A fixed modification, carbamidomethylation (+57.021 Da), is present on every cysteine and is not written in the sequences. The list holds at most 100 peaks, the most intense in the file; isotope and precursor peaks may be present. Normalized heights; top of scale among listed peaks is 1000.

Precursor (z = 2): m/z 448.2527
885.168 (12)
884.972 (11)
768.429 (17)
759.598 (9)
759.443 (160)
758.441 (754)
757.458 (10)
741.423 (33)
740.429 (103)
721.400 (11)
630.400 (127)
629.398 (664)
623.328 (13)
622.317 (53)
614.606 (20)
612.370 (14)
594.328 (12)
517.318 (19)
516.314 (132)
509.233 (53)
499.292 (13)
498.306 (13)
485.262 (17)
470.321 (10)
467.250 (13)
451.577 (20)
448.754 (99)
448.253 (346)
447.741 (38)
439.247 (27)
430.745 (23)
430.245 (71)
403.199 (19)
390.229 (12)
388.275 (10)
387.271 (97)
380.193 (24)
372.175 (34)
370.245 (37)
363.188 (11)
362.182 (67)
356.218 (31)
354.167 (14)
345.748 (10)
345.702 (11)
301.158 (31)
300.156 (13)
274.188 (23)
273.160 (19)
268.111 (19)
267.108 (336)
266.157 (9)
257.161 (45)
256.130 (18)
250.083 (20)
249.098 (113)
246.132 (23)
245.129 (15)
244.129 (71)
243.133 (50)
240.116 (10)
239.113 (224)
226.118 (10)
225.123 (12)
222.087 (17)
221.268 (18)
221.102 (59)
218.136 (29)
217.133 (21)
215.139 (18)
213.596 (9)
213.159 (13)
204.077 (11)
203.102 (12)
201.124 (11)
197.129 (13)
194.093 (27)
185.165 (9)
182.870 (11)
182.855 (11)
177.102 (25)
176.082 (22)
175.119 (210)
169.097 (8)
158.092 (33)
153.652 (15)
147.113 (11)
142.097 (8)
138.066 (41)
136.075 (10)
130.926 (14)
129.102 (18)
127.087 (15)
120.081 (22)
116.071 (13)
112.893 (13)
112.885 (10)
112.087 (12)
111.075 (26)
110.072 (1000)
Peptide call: HEIELVR
Probability: 0.99
Runners-up: none
Mods: none | Chemical formula: C39H66N12O12 | Calculated mass: 894.4923 Da | Share of listed intensity explained: 82% | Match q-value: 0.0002
Assigned peaks: 175.119 = y_1; 274.188 = y_2; 387.271 = y_3; 516.314 = y_4; 629.398 = y_5; 758.441 = y_6; 267.108 = b_2; 380.193 = b_3; 509.233 = b_4; 622.317 = b_5; 158.092 = y_1-NH3; 257.161 = y_2-NH3; 370.245 = y_3-NH3; 498.306 = y_4-H2O; 499.292 = y_4-NH3; 612.370 = y_5-NH3; 740.429 = y_6-H2O; 249.098 = b_2-H2O; 362.182 = b_3-H2O; 239.113 = a_2; 594.328 = a_5; 439.247 = prec-H2O++; 448.253 = prec++; 185.165 = internal LV-CO; 213.159 = internal LV; 215.139 = internal EI-CO; 225.123 = internal EI-H2O; 243.133 = internal EI; 354.167 = internal EIE-H2O; 356.218 = internal IEL; 372.175 = internal EIE; 485.262 = internal EIEL; 110.072 = imm(H); 112.087 = imm(R-NH3); 111.075 = imm(H) 13C; 240.116 = a_2 13C; 268.111 = b_2 13C; 363.188 = b_3-H2O 13C; 388.275 = y_3 13C; 448.754 = prec++ 13C; 517.318 = y_4 13C; 630.400 = y_5 13C; 759.443 = y_6 13C

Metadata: The biological material was derived from Saccharomyces cerevisiae. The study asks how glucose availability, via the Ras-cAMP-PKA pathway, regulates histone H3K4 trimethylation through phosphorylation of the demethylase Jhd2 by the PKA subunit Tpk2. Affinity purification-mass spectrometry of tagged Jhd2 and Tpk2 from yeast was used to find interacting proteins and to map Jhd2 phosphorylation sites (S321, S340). Experimental condition: material: affinity-purified protein complexes from cell lysate; medium: YPD rich medium; time: grown to OD600 1.0; extract: anti-FLAG or IgG bead affinity purification, on-bead trypsin digest. The protease used was trypsin. Measured on Q Exactive HF (HCD).